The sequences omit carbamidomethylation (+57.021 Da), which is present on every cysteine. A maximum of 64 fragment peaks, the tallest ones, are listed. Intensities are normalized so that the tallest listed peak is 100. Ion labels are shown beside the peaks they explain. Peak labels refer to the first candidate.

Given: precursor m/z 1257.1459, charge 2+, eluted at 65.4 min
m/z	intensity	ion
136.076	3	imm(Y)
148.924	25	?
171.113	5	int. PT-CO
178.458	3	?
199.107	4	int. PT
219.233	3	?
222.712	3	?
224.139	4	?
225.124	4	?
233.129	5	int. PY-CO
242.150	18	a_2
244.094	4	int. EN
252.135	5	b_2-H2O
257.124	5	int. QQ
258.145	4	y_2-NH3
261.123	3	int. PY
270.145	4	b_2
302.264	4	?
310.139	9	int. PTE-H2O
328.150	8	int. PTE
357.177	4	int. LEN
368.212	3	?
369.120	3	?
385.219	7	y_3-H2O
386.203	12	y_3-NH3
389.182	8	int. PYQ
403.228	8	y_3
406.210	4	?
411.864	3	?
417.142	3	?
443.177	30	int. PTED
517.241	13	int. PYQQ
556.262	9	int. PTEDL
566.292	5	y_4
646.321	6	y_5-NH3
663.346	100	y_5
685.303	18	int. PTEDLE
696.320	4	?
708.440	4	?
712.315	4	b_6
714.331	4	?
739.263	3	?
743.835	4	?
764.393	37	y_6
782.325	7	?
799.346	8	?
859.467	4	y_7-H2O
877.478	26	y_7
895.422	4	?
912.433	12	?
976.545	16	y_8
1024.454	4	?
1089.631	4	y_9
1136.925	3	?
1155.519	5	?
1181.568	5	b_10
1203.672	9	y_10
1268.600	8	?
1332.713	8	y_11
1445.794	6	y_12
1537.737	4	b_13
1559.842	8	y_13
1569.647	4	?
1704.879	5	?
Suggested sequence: (+42.01)-NIPTEDLENLENLVLTPYQQK, probability 0.85
Precursor error: +3.0 ppm | Share of listed intensity explained: 75% | Backbone bonds with an ion: 13 of 20 | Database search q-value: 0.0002

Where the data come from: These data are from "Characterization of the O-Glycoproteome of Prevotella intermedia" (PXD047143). Sample from Prevotella intermedia ATCC 25611 = DSM 20706. The sample: strain: ATCC 25611. Digestion of the proteins employed trypsin. The experiment used Orbitrap Fusion Lumos as its mass spectrometer.